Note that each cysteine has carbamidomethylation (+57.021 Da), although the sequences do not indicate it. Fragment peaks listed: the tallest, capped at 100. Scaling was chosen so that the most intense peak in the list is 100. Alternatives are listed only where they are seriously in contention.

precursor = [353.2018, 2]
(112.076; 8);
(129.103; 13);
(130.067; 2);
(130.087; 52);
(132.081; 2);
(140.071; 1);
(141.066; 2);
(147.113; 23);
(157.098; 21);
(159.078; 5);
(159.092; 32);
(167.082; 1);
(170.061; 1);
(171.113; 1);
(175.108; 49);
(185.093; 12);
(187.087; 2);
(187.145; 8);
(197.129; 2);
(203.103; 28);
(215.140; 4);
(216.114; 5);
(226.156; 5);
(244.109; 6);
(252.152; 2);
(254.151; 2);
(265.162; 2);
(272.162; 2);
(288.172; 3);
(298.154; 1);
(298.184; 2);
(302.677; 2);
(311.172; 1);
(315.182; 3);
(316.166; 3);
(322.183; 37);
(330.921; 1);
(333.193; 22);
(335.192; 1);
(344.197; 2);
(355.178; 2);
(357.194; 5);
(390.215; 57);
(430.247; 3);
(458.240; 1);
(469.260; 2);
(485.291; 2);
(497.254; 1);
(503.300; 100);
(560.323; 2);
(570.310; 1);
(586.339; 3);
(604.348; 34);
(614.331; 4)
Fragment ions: 503.300 y4+, 390.215 y3+, 130.087 y1-NH3+, 175.108 a2+, 604.348 y5+, 159.092 imm W, 203.103 b2+, 147.113 y1+, 333.193 y2+, 129.103 y1-H2O+, 185.093 b2-H2O+, 187.145 int. TL-CO, 244.109 int. GW, 216.114 int. GW-CO, 357.194 int. LGW, 215.140 int. TL, 316.166 y2-NH3+, 586.339 y5-H2O+, 315.182 y2-H2O+, 197.129 int. TL-H2O, 302.677 y5++, 272.162 int. TLG, 252.152 y4++, 344.197 p-H2O++, 254.151 int. TLG-H2O, 485.291 y4-H2O+, 171.113 int. LG, 458.240 int. TLGW
Peptide: TTLGWK (firm, 99%)
Modifications: none
Chemical formula: C33H52N8O9
Monoisotopic mass: 704.3857 Da
Precursor mass error: +4.7 ppm
Share of listed intensity explained: 80%
Bonds covered: 5 of 5
Measured neutral mass: 704.389 Da
Order not shown by the fragments: none

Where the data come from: Sample from Homo sapiens. Cleavage enzyme: trypsin. The fragments were produced by HCD.